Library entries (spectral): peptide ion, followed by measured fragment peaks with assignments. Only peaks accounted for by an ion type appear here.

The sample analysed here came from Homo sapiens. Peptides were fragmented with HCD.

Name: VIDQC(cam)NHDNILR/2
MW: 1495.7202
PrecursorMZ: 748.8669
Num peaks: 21
175.12 79 y1
185.16 100 a2
213.16 33 b2
244.09 15 internal-DQ
288.20 27 y2
328.19 18 b3
401.29 8 y3
515.33 49 y4
576.27 26 y9-H2O 2+
576.77 70 y9-NH3 2+
585.28 7 y9 2+
630.36 32 y5
634.27 10 y10-NH3 2+
642.79 61 y10 2+
699.33 23 y11 2+
740.36 22 precursor-NH3 2+
767.41 45 y6
881.45 42 y7
1041.49 44 y8
1169.54 8 y9
1284.57 55 y10
Confidence in the match: high

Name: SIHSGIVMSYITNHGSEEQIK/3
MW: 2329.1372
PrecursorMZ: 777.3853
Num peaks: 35
110.07 43 imm(H)
129.10 9 y1-H2O
130.09 8 y1-NH3
136.08 11 imm(Y)
147.11 14 y1
173.13 20 a2
225.10 18 internal-HS
258.15 9 internal-SGI
260.20 9 y2
320.17 31 b3-H2O
338.18 41 b3
425.21 17 b4
464.23 21 y8 2+
482.24 11 b5
571.78 15 y10 2+
595.32 13 b6
628.32 8 y11 2+
694.40 11 b7
710.68 100 y19 3+
733.37 8 y6
753.37 9 y13 2+
771.39 21 precursor-H2O 3+
790.40 37 y7
818.89 17 y14 2+
868.42 25 y15 2+
927.45 23 y8
953.47 28 y17 2+
988.48 13 y18-NH3 2+
996.99 56 y18 2+
1035.99 10 b19 2+
1041.50 12 y9
1057.52 13 b10-H2O
1065.52 13 y19 2+
1142.55 29 y10
1255.63 10 y11
Confidence in the match: high

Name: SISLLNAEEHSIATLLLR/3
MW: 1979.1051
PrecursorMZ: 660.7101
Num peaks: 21
158.09 2 y1-NH3
173.13 100 a2
175.12 3 y1
201.12 34 b2
270.14 9 b3-H2O
288.16 9 b3
314.21 3 internal-ISL
383.23 3 b4-H2O
401.28 2 y3
686.45 14 y6
725.39 3 y13-NH3 2+
733.90 14 y13 2+
790.44 19 y14 2+
799.54 8 y7
881.49 3 y16-H2O 2+
881.99 9 y16-NH3 2+
886.57 13 y8
890.50 32 y16 2+
1023.63 14 y9
1152.68 8 y10
1281.72 3 y11
Confidence in the match: high

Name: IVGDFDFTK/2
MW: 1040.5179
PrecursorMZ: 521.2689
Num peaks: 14
84.08 10 imm(K-NH3)
86.10 100 imm(L/I)
120.08 26 imm(F)
129.10 18 y1-H2O
130.09 4 y1-NH3
147.11 7 y1
185.17 57 a2
213.16 14 b2
248.16 7 y2
395.23 8 y3
435.15 3 internal-GDFD
657.32 7 y5
829.37 38 y7
928.44 9 y8
Confidence in the match: high